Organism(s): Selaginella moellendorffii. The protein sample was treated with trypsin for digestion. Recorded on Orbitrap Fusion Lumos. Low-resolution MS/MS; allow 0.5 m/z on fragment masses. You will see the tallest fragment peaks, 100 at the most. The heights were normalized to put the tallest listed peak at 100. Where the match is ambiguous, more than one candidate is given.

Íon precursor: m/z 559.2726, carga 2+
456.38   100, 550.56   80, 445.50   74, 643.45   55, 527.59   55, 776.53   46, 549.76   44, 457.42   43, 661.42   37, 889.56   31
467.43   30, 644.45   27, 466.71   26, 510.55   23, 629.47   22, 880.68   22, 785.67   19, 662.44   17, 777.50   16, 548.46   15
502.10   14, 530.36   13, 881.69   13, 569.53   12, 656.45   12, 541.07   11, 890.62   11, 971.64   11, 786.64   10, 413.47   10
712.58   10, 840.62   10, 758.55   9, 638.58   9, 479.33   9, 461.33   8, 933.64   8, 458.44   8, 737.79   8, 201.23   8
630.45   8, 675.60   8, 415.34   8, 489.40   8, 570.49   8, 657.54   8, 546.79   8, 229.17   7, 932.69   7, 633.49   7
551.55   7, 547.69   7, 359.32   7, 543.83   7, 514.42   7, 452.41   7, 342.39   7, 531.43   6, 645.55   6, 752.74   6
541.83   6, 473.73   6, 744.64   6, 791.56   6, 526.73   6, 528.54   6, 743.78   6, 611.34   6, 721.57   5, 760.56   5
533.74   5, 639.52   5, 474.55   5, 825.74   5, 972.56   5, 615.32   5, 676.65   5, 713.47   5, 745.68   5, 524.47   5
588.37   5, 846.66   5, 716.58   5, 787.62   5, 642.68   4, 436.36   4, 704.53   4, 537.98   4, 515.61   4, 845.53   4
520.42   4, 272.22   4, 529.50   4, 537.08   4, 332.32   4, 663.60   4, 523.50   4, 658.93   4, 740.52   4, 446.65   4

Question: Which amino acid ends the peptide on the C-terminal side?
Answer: The residue is lysine (K).

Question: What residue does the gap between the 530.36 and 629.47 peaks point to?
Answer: They sit 99.11 apart, and that matches valine (V) (residue mass 99.07).

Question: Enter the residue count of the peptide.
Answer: 9 residues.

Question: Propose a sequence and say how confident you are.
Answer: DIIM[+15.9949]VDHMK (confidence 0.99)

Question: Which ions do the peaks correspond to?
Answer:
m/z 550.56: precursor-H2O 2+
m/z 445.50: y7 2+
m/z 776.53: y6
m/z 889.56: y7
m/z 629.47: y5
m/z 777.50: y6 M+1
m/z 502.10: y8 2+
m/z 530.36: y4
m/z 890.62: y7 M+1
m/z 971.64: b8
m/z 840.62: b7
m/z 758.55: y6-H2O
m/z 201.23: a2
m/z 630.45: y5 M+1
m/z 415.34: y3
m/z 489.40: b4
m/z 229.17: b2
m/z 342.39: b3
m/z 611.34: y5-H2O
m/z 972.56: b8 M+1
m/z 588.37: b5

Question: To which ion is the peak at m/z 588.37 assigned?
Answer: m/z 588.37 is assigned as b5, that is, the first 5 residues (DIIMV), charge 1+.

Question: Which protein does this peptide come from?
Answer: Adenosylhomocysteinase (SELMODRAFT_158886, D8SW83), residues 329 to 337.